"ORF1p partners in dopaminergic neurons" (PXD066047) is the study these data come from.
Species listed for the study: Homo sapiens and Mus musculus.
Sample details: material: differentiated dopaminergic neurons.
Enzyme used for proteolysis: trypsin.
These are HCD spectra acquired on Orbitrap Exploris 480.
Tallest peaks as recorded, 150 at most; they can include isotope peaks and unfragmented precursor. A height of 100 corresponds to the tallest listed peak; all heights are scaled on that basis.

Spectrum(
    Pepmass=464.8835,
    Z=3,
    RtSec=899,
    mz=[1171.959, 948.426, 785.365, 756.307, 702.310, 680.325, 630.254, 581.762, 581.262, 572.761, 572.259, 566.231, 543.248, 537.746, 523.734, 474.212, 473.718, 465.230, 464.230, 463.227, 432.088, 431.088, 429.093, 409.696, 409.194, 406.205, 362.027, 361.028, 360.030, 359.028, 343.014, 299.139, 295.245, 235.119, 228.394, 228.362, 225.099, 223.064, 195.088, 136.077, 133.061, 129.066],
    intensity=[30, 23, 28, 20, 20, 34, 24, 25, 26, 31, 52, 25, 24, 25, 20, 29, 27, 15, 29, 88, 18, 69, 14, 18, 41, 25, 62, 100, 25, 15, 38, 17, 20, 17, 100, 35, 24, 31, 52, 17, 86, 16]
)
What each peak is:
133.061,y1
136.077,b3++
409.194,b8++
409.696,b8++ iso1
473.718,b9++
474.212,b9++ iso1
537.746,b10++
572.259,b11-H2O++
572.761,b11-H2O++ iso1
581.262,b11++
581.762,b11++ iso1
680.325,b7
Leading candidate: GGRQGSHHEQSVN
Confidence: 99%
Not ruled out: -
Matched intensity: 29%
Backbone bonds with an ion: 7 of 12
From protein: Filaggrin (FLG, P20930)
Protein positions: 525-537
Neutral mass: 1391.629 Da
Order not shown by the fragments: G1-R3, Q4-H7